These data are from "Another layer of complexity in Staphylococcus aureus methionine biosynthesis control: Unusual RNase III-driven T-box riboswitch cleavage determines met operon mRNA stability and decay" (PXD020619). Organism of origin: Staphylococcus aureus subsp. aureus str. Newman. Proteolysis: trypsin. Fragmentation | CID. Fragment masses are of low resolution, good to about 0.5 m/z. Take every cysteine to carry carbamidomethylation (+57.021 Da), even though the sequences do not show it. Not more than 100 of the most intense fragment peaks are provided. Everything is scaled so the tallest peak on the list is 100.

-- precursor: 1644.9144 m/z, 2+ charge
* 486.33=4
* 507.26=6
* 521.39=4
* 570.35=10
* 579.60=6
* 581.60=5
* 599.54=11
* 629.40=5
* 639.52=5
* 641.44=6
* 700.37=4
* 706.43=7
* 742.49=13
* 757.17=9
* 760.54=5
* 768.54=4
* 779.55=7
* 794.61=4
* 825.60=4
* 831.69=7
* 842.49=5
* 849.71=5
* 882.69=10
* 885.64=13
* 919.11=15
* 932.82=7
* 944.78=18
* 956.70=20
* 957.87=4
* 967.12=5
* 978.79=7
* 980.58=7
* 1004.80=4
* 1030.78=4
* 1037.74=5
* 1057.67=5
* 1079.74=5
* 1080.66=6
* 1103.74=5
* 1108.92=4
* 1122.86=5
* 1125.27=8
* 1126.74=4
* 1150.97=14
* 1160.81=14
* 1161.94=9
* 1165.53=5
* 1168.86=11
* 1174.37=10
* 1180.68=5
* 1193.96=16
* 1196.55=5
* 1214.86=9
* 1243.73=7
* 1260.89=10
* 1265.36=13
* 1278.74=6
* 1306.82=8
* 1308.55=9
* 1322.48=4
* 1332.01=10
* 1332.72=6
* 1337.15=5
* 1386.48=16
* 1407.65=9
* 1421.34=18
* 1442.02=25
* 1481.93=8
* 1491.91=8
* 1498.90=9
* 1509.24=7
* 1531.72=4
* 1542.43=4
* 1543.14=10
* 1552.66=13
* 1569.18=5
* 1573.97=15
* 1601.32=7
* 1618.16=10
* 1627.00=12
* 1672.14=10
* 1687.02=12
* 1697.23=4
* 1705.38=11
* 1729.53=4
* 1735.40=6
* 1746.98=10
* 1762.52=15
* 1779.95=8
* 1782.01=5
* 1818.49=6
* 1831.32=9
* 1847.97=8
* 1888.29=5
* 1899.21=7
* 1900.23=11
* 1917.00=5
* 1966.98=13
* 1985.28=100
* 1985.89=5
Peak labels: 1126.74 is y10; 1442.02 is y13 +PFA; 1543.14 is y14 +T; 1672.14 is y15 +E; 1888.29 is y17 +SE; 944.78 is y17++; 1985.28 is y18 +P; 1265.36 is y23++; 1481.93 is y28++; 760.54 is b9; 1168.86 is b13; 1618.16 is b17; 1746.98 is b18 +E; 641.44 is y5-H2O; 825.60 is y7-H2O; 742.49 is b9-H2O; 1150.97 is b13-H2O; 956.70 is b11 or y8
Potential peptides:
- LAAAFAAGSPVVLK(+8.01)PSEETPFAAVILAEIFDK(+8.01) | 90%
Modifications: a heavy SILAC label on K14 and a heavy SILAC label on K32
Elemental formula: C142[13C]12H242N30[15N]4O44
Monoisotopic mass: 3287.8028 Da
Precursor mass error: +3.5 ppm
Intensity explained: 32%
Source protein: Putative aldehyde dehydrogenase (SAV2122, Q99SD6)
Position in protein: 157-188
Taxon: Staphylococcus aureus